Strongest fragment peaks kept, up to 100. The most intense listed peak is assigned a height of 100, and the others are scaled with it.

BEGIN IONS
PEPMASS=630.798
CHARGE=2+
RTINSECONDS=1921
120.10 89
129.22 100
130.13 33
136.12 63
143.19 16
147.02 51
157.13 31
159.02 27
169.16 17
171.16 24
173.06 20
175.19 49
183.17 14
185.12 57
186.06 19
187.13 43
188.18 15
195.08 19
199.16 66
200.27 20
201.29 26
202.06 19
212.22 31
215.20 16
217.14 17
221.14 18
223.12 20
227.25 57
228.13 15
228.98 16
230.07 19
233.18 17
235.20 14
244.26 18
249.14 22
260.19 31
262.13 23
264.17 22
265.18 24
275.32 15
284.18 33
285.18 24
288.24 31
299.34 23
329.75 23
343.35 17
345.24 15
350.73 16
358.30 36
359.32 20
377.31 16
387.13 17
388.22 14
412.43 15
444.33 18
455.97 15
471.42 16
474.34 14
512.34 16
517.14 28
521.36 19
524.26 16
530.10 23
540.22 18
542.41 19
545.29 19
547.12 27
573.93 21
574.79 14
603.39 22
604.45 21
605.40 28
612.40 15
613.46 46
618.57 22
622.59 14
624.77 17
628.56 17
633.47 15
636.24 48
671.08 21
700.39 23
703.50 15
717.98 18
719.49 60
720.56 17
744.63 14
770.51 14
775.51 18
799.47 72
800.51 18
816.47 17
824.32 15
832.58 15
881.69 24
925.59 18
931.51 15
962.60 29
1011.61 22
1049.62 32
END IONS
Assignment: NPSYYDNFIK
Confidence: 99%
Modifications: none
Theoretical neutral mass: 1259.5823 Da
Backbone bonds with an ion: 7 of 9
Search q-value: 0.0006
Neutral mass: 1259.581 Da
Assigned peaks:
129.22: y1-H2O
120.10: immonium F
799.47: y6
136.12: immonium Y
147.02: y1
636.24: y5
1049.62: y8
260.19: y2
212.22: b2
962.60: y7
299.34: b3
521.36: y4
195.08: b2-NH3
800.51: y6 13C
444.33: b4-H2O

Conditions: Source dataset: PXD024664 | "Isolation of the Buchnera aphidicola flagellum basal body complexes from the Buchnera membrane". Derived from Buchnera aphidicola str. APS (Acyrthosiphon pisum). Sample conditions: strain: APS (symbiont of Acyrthosiphon pisum); material: Buchnera cells isolated from pea aphids; host: Acyrthosiphon pisum line LSR1, 4th instar. The protease here was trypsin. For these measurements the instrument was Orbitrap Fusion. The fragment scans are low resolution (about ±0.5 m/z).